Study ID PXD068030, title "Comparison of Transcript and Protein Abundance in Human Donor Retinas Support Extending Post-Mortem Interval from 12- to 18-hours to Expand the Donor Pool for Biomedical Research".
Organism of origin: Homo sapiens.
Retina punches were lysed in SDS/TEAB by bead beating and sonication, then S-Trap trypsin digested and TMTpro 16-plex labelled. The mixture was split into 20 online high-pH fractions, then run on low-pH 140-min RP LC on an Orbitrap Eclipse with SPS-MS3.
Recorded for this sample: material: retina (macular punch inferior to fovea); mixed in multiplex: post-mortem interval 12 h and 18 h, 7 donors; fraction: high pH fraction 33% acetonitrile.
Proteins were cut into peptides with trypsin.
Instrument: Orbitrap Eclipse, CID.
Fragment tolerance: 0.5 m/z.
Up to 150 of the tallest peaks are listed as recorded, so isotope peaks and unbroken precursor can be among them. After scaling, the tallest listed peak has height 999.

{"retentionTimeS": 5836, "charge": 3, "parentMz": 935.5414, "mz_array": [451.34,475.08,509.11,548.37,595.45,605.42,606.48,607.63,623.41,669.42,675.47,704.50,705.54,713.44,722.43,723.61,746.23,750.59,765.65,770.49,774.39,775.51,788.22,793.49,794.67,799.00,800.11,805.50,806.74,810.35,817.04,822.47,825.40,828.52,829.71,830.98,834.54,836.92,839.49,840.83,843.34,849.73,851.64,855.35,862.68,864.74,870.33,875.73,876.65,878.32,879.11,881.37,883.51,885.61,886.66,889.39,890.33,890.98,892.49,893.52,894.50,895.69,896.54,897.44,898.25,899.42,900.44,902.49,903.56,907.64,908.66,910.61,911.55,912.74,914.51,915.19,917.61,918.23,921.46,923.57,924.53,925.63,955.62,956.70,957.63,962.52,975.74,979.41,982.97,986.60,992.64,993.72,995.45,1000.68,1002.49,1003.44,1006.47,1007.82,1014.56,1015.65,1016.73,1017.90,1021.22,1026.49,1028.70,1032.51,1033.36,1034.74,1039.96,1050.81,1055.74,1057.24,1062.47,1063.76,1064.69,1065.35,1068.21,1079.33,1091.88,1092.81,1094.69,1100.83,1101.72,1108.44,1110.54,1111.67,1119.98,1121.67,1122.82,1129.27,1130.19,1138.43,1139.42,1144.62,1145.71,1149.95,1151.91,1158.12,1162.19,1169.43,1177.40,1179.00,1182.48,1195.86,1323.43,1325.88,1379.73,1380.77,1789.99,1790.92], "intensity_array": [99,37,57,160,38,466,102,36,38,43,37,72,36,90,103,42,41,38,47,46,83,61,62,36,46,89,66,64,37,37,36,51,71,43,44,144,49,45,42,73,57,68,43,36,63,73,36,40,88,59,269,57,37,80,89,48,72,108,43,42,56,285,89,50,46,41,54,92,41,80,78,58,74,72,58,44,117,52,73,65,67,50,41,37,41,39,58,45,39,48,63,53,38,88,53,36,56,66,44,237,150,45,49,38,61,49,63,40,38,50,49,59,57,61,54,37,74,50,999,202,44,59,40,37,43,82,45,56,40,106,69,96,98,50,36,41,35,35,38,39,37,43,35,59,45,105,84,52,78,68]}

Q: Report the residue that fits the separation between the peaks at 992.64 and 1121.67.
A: The interval measures 129.03 and matches glutamate (E), residue mass 129.04.

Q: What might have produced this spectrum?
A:
- (+304.21)-LFSQLVESGNPALEPLTVGPK(+304.21)	99%

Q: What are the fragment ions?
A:
1091.88,b(18)-H2O^2
605.42,y(3)
895.69,b(14)^2
1015.65,y(7)
548.37,y(2)
1016.73,y(7)+i
830.98,b(13)^2
1129.27,b(19)^2
606.48,y(3)+i
451.34,y(1)
713.44,y(11)^2
886.66,b(14)-H2O^2
799.00,y(13)^2
876.65,b(5)-NH3
1000.68,b(16)^2
1379.73,b(10)
774.39,b(12)^2
1111.67,y(19)-H2O^2
1789.99,b(14)
1790.92,b(14)+i
805.50,y(5)
992.64,b(6)
1121.67,b(7)
1380.77,b(10)+i
1144.62,y(8)
1122.82,b(7)+i
1145.71,y(8)+i

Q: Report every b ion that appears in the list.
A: b6, b7, b10, b12, b13, b14, b16 and b19.

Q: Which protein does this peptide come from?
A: Gametogenetin-binding protein 2 (GGNBP2, Q9H3C7), residues 99 to 119.